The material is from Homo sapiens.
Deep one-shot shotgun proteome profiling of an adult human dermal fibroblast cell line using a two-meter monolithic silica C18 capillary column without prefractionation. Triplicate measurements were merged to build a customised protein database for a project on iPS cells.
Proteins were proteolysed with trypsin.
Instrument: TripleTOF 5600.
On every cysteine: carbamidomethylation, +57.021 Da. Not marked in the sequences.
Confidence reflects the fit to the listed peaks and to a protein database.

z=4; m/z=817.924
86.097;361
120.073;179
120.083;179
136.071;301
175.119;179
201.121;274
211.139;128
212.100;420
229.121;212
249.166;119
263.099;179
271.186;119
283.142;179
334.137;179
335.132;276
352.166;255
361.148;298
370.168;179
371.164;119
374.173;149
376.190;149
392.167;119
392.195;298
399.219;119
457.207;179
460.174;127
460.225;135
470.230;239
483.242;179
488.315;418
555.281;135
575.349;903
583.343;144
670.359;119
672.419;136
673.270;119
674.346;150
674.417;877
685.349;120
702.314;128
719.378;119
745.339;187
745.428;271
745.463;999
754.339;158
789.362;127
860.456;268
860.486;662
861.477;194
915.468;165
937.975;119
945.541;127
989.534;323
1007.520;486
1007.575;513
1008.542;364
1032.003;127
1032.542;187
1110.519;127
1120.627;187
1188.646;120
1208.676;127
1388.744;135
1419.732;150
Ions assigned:
175.12	y1
488.32	y4
575.35	y5
674.42	y6
745.46	y7
860.49	y8
1120.63	y10
229.12	b2
1419.73	b12
989.53	y9-H2O
1208.68	y22-H2O^2+
374.17	b3-H2O
201.12	a2
283.14	internal PNA
334.14	internal FDA
370.17	internal SPNA
670.36	internal PLVCIS
86.10	L/I immonium
120.08	F immonium
Shortlist:
* EVYLQDSFKPLVCISPNASLFDAVSSLIR - very likely, 90%
Mods: only the fixed ones
Bond coverage: 9 of 28
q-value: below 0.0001
Protein match: 5'-AMP-activated protein kinase subunit gamma-1 (PRKAG1, P54619)
Position in protein: 119-147
Neutral mass: 3267.667 Da
Stretches of unproven order: E1-V2, Y3-V12, C13-S19, L20-F21, S26-I28